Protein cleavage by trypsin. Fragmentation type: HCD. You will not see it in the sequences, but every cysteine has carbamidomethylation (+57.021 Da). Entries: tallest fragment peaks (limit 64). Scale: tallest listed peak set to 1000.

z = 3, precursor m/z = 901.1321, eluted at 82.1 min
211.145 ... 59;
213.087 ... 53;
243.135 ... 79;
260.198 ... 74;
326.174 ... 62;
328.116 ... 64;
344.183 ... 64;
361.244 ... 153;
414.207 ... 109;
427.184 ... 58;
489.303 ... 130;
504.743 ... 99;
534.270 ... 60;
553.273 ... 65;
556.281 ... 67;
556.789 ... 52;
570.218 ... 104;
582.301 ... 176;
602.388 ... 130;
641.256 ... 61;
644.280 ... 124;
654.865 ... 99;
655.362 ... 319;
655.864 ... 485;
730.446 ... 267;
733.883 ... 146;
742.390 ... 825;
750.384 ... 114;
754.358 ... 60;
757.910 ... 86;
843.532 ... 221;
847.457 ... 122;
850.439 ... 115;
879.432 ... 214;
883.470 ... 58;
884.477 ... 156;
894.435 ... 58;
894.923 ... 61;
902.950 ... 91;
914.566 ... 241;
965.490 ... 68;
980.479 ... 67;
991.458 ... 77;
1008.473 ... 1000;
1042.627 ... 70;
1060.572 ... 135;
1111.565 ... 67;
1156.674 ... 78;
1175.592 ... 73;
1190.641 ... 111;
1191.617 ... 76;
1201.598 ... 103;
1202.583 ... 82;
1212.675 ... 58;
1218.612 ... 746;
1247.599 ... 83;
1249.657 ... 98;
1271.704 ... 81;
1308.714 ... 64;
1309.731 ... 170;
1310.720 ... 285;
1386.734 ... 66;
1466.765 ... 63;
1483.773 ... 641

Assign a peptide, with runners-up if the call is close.
[Carbamyl]-DVRPAPAEEPLPDDNQAIQLQTLK (prob. 99%)

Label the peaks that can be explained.
internal PL 211.145; internal PD 213.087; y_2 260.198; internal LPD 326.174; internal PDD 328.116; y_3 361.244; b_3 414.207; internal PAEE 427.184; y_4 489.303; b_9(2+) 504.743; b_10(2+) 553.273; internal PDDNQ 570.218; b_5 582.301; y_5 602.388; internal PDDNQA 641.256; y_6 730.446; y_13-NH3(2+) 733.883; y_13(2+) 742.390; b_7 750.384; y_7 843.532; y_15(2+) 847.457; b_8 879.432; y_8 914.566; a_9 980.479; b_9-NH3 991.458; b_9 1008.473; y_9 1042.627; y_10 1156.674; b_11-NH3 1201.598; b_11 1218.612; y_11 1271.704; y_12 1386.734; y_13-NH3 1466.765; y_13 1483.773